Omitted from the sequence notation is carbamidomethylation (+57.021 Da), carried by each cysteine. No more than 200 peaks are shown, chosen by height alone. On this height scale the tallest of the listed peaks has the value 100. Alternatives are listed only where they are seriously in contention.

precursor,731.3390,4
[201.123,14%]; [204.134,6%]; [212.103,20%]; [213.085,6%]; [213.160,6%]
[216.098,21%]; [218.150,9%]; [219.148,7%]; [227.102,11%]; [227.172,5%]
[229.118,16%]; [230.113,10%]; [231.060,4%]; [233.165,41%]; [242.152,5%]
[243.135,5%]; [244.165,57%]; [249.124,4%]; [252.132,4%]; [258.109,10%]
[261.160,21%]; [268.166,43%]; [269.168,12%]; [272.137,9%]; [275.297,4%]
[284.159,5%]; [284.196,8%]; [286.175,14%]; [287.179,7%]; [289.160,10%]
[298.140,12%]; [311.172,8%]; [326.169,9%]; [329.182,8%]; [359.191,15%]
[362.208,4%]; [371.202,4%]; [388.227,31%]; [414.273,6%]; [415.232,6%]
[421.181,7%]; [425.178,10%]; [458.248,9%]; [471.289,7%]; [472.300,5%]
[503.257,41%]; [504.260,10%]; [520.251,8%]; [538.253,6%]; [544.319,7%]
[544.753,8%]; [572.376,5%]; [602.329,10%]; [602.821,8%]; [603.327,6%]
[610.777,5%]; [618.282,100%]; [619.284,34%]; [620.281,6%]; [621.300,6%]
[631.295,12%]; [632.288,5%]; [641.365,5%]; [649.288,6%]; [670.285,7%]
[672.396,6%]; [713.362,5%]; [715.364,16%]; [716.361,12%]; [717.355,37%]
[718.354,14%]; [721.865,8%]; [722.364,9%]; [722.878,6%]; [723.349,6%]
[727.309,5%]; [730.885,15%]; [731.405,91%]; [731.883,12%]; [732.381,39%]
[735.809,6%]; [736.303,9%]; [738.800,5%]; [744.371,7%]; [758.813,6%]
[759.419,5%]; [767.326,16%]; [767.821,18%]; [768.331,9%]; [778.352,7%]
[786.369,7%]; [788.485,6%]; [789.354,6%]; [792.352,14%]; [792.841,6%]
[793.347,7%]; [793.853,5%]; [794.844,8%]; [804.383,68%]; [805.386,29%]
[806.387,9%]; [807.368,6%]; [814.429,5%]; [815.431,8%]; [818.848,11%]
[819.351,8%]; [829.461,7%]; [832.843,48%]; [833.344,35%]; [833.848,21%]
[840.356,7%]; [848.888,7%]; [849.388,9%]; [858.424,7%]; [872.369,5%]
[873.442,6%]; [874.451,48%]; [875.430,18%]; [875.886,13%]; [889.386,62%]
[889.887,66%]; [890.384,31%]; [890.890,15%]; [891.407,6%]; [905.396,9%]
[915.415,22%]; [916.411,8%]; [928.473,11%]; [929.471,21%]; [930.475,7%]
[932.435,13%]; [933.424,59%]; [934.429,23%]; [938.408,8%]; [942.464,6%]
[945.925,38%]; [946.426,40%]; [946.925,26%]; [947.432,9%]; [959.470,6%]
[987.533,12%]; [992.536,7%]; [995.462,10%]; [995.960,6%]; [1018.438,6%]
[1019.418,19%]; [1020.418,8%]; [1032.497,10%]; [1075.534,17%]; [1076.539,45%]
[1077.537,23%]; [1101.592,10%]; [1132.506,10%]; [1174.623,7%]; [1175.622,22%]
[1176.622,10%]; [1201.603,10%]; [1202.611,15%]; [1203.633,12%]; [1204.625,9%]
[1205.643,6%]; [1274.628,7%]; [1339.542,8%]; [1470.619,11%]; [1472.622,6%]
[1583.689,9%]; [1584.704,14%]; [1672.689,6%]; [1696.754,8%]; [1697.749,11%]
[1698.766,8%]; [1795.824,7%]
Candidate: GHPEVEGTMGQSEHGMLLVESVDDVNR
Certainty: 99%
Modified residues: none
Chemical formula: C120H192N36O45S2
Calculated monoisotopic mass: 2921.3284 Da
Intensity explained: 43%
Backbone bonds with an ion: 18 of 26
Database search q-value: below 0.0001
From protein: 4-hydroxy-3-methylbut-2-enyl diphosphate reductase (ispH, Q1LJD5)
Order taken from the database: G1-E4, G7-T8, G10-E13, N26-R27
Peak annotations:
ion	m/z
y2	289.160
y3	388.227
y4	503.257
y4++	252.132
y5	618.282
y6	717.355
y7	804.383
y8	933.424
y9	1032.497
b4	421.181
b5	520.251
b6	649.288
b8	807.368
b9	938.408
b13	1339.542
b13++	670.285
b14++	738.800
b15++	767.326
b16++	832.843
b17++	889.386
b18++	945.925
b19++	995.462
y2-NH3	272.137
y3-NH3	371.202
y7-H2O	786.369
y8-H2O	915.415
y13-NH3++	715.364
b8-H2O	789.354
b15-NH3++	758.813
a6	621.300
internal PEV	326.169
y4 13C	504.260
y5 13C	619.284
y6 13C	718.354
b15++ 13C	767.821
y7 13C	805.386
y7 13C2	806.387
b16++ 13C	833.344
b16++ 13C2	833.848
b17++ 13C	889.887
b17++ 13C2	890.384
b17++ 13C3	890.890
y8-H2O 13C	916.411
y8 13C	934.429
b18++ 13C	946.426
b18++ 13C2	946.925
b18++ 13C3	947.432
b19++ 13C	995.960
Probably co-isolated: VSVVFNVDEGPVAK, 2+, precursor 730.39. Ions: y2 218.150, b3 286.175, y4 414.273, y5 471.289, y8 814.429, y9 928.473, y10 1075.534

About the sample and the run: In terms of species, the sample is from Cupriavidus metallidurans CH34. Recorded for this sample: medium: Tris-buffered mineral salt medium with sodium gluconate. Digestion protease: trypsin. The measurements used Orbitrap Exploris 480 as the mass spectrometer and HCD for fragmentation.